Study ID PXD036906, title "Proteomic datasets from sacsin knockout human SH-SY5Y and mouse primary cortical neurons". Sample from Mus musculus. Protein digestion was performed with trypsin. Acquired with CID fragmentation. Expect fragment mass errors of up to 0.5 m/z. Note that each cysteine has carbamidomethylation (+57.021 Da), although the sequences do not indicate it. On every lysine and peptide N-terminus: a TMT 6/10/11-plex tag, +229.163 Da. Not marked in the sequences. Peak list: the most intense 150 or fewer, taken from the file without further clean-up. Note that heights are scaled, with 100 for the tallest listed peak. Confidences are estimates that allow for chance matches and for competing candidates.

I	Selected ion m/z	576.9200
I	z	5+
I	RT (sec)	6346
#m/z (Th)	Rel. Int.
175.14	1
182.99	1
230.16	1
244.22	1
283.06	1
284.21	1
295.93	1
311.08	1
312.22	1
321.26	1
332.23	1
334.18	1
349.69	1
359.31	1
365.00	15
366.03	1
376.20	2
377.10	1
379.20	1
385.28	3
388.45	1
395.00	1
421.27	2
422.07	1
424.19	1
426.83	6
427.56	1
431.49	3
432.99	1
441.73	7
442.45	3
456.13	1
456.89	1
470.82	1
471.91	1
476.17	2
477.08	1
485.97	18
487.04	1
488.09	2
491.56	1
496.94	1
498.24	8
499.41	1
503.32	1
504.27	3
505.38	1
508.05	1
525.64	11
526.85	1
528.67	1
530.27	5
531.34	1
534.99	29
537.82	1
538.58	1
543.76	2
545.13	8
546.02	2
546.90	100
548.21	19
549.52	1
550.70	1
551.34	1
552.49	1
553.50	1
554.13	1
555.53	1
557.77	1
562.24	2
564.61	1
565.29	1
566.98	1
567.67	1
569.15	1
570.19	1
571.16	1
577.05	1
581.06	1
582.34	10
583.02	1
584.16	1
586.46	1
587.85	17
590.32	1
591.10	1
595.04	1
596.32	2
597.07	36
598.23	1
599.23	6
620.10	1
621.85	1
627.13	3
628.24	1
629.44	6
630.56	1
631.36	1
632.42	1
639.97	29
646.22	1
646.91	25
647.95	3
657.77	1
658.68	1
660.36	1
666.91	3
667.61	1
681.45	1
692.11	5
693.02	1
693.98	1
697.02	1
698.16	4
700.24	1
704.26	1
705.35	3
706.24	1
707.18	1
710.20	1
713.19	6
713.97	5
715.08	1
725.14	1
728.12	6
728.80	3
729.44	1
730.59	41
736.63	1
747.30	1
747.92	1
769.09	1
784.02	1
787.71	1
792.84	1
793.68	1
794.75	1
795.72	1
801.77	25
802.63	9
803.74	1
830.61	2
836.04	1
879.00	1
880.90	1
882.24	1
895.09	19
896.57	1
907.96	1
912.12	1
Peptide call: EEGFPIRPHYFWPLLAGHQK (confidence 0.99)
Modified residues: only the fixed ones; Formula: C133[13C]8H204N32[15N]2O31; Precursor error: -0.2 ppm; Matched intensity: 61%; Cleavages seen: 12 of 19; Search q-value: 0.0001; Protein match: Leucine-rich PPR motif-containing protein, mitochondrial (Lrpprc, Q6PB66); Protein positions: 431-450; Precursor neutral mass: 2879.564 Da
Ions assigned: 376.20 (y1+) | 504.27 (y2+) | 385.28 (y5++) | 441.73 (y6++) | 498.24 (y7++) | 546.90 (y8++) | 639.97 (y9++) | 730.59 (y16+++) | 488.09 (b2+) | 545.13 (b3+) | 646.91 (b9++) | 485.97 (b10+++) | 801.77 (b11++) | 534.99 (b11+++) | 895.09 (b12++) | 597.07 (b12+++) | 377.10 (y1+ isotope) | 505.38 (y2+ isotope) | 546.02 (b3+ isotope)